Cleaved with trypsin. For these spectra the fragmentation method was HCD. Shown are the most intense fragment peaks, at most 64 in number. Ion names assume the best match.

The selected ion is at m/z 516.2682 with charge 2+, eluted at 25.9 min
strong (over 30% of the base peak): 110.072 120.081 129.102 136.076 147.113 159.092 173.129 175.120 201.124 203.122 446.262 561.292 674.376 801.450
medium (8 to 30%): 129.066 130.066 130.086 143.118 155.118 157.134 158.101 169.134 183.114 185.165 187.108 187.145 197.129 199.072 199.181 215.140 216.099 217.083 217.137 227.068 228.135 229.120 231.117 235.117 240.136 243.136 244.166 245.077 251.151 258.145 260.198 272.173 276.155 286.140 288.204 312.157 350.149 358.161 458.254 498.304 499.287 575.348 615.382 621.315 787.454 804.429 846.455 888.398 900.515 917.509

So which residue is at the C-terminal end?
Lysine (K)

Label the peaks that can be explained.
* 129.102 = y1-H2O
* 130.086 = y1-NH3
* 147.113 = y1
* 217.083 = a2
* 227.068 = b2-H2O
* 245.077 = b2
* 258.145 = y2-H2O
* 276.155 = y2
* 286.140 = int IDG
* 358.161 = b3
* 446.262 = y4
* 561.292 = y5
* 674.376 = y6
* 787.454 = y7

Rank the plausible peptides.
EDIIDGIEK
Certainty: secure
Next best: none close

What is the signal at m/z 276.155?
The ion y2 accounts for m/z 276.155: the last 2 residues (EK), charge 1+.

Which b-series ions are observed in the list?
b2 and b3.